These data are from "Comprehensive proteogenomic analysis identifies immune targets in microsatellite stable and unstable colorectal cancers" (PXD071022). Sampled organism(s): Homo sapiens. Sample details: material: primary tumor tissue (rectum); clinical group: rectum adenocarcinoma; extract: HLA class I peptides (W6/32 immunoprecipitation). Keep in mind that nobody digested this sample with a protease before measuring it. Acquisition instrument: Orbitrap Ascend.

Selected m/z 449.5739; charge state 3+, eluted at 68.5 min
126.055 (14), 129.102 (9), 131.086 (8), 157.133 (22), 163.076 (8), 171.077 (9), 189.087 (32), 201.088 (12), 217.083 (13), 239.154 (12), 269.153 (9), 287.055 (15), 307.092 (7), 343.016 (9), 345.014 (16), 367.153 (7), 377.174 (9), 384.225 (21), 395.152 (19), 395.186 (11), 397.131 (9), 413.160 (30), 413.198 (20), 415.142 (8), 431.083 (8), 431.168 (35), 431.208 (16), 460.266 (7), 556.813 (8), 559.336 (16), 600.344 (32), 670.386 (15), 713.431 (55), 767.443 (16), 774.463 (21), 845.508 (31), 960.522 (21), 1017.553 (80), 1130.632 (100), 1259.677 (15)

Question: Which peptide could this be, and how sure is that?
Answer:
1. SEIGDASKVRVW: confident

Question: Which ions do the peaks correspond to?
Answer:
a2 189.087
b2 217.083
y3 460.266
y10-H2O^2 556.813
y4 559.336
y6 774.463
y7 845.508
y8 960.522
y9 1017.553
y10 1130.632
y11 1259.677

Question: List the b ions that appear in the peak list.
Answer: b2.

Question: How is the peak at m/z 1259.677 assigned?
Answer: Ion y11 is the peak at m/z 1259.677: the last 11 residues (EIGDASKVRVW), charge 1+.